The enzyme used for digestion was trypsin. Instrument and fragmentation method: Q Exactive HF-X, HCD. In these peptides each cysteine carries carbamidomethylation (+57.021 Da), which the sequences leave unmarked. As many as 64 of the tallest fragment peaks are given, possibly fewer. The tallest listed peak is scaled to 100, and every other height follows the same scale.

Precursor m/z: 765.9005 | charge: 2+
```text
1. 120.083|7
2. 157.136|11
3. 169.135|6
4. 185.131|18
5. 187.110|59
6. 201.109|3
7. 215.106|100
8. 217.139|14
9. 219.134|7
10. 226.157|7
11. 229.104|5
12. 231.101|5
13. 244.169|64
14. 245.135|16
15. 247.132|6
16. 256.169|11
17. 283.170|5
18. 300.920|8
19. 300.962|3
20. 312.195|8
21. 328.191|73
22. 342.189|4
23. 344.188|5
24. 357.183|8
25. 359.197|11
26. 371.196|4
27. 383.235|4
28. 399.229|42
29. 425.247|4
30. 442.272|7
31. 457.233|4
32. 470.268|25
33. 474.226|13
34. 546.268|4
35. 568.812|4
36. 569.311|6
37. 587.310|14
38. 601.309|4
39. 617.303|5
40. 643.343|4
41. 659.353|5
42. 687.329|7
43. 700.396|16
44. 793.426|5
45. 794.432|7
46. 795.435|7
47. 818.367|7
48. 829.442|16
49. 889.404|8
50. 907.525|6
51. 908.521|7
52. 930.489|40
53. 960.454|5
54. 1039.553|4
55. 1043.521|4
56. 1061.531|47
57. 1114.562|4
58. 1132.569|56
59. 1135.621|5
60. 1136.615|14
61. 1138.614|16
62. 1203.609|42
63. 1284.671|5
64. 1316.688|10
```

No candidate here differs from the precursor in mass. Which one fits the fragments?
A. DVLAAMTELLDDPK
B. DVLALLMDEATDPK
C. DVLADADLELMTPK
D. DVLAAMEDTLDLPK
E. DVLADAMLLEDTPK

Answer: A

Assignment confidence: very strong, 99%
Fragment assignments:
157.136,internal-LA-CO
185.131,internal-LA
187.110,a2
215.106,b2
226.157,y2-H2O
231.101,internal-TE
244.169,y2
256.169,internal-LAA
328.191,b3
344.188,internal-TEL
359.197,y3
399.229,b4
442.272,a5
457.233,y8-NH3^2
470.268,b5
474.226,y4
587.310,y5
601.309,b6
700.396,y6
829.442,y7
930.489,y8
1039.553,b10-H2O
1043.521,y9-H2O
1061.531,y9
1114.562,y10-H2O
1132.569,y10
1203.609,y11
1316.688,y12